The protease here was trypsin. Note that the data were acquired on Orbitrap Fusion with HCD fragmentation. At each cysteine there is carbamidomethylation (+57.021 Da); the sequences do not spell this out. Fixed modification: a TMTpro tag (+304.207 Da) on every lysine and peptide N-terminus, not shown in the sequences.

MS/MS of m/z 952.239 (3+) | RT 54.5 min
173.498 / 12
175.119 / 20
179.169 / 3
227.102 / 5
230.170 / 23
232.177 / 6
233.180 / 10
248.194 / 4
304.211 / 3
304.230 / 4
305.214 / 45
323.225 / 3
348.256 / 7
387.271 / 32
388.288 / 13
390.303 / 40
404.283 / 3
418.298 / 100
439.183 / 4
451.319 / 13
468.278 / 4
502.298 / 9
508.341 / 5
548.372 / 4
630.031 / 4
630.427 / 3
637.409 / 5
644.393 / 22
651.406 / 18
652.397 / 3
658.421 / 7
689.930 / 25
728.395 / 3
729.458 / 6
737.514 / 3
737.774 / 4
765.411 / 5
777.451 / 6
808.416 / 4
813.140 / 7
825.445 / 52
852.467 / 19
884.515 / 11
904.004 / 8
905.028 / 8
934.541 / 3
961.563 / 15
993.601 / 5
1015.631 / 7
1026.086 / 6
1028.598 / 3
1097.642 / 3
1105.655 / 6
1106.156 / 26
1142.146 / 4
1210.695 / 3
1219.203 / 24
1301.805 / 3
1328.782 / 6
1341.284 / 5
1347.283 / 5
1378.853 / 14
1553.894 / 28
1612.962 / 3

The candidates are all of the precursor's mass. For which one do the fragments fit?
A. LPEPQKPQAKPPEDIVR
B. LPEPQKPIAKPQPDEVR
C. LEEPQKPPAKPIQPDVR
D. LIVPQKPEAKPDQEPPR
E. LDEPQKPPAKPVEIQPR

Choose A, LPEPQKPQAKPPEDIVR.

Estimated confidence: 99%
What each peak is:
175.119,y(1)
227.102,int(PE)
305.214,cleaved tag
387.271,y(3)
390.303,a(1)
418.298,b(1)
439.183,int(PPED)
502.298,y(4)
644.393,b(3)
651.406,b(6)++
658.421,int(PQK)
728.395,y(6)
729.458,int(KPQA)
737.774,y(14)+++
777.451,y(11)++
808.416,y(7)-NH3
813.140,y(16)+++
825.445,y(7)
884.515,int(PEPQK)
993.601,y(12)++
1015.631,b(10)++
1097.642,y(14)-NH3++
1106.156,y(14)++
1210.695,y(16)-NH3++
1219.203,y(16)++
1301.805,b(6)
1328.782,y(9)
1553.894,y(11)